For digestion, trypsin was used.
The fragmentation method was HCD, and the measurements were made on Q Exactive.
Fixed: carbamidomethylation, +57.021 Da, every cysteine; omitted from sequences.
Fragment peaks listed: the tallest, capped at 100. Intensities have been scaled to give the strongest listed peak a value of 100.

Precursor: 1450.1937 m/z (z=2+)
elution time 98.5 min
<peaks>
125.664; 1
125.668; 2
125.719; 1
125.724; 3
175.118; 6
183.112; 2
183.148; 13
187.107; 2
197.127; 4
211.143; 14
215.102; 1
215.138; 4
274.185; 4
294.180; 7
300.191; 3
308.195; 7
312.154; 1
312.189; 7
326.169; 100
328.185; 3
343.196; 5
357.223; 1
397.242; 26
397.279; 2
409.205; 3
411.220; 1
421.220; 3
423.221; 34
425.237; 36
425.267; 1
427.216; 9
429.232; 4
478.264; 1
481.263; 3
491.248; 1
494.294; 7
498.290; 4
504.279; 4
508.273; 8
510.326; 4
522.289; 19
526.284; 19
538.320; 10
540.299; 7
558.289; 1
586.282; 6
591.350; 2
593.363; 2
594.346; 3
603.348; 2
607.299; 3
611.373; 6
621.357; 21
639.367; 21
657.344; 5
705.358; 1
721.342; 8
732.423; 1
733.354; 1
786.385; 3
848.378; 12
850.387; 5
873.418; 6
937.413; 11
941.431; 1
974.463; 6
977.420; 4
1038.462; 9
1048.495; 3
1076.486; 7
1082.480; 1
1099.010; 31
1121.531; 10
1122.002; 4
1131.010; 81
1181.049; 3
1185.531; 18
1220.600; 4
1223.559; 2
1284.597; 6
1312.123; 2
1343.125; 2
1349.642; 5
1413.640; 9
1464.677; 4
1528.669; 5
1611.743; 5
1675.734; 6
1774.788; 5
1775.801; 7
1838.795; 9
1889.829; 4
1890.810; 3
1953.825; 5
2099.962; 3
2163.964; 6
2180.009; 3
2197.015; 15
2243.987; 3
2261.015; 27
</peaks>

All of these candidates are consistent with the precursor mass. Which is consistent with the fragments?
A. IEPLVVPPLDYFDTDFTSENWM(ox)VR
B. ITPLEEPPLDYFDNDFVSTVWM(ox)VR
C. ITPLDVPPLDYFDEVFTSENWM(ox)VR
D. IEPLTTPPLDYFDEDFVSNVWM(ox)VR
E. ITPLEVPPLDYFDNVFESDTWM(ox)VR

C
Matching b and y ions: 10 for A, 7 for B, 25 for C, 4 for D and 7 for E.

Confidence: 99%
Peak assignments: y1 175.118 | y2 274.185 | y3 421.220 | y4 607.299 | y5 721.342 | y6 850.387 | y7 937.413 | y8 1038.462 | y9 1185.531 | y10 1284.597 | y11 1413.640 | y12 1528.669 | y13 1675.734 | y14 1838.795 | y15 1953.825 | y15++ 977.420 | y17 2163.964 | y17++ 1082.480 | y18 2261.015 | y18++ 1131.010 | y22++ 1343.125 | b2 215.138 | b3 312.189 | b5 540.299 | b6 639.367 | y3-CH4SO 357.223 | y5-CH4SO 657.344 | y6-CH4SO 786.385 | y7-CH4SO 873.418 | y8-CH4SO 974.463 | y9-CH4SO 1121.531 | y10-CH4SO 1220.600 | y11-CH4SO 1349.642 | y12-CH4SO 1464.677 | y13-CH4SO 1611.743 | y14-CH4SO 1774.788 | y15-CH4SO 1889.829 | y17-CH4SO 2099.962 | y18-CH4SO 2197.015 | y18-NH3 2243.987 | y18-CH4SO++ 1099.010 | y18-H2O++ 1122.002 | b2-H2O 197.127 | b3-H2O 294.180 | b5-H2O 522.289 | b6-H2O 621.357 | a6 611.373 | int(PPL) 308.195 | int(DVP) 312.154 | int(PLD) 326.169 | int(LDV) 328.185 | int(DVPP) 409.205 | int(PPLD) 423.221 | int(PLDV) 425.237 | int(TPLD) 427.216 | int(PPLDY) 586.282 | int(PPLDYF) 733.354 | y14-CH4SO iso1 1775.801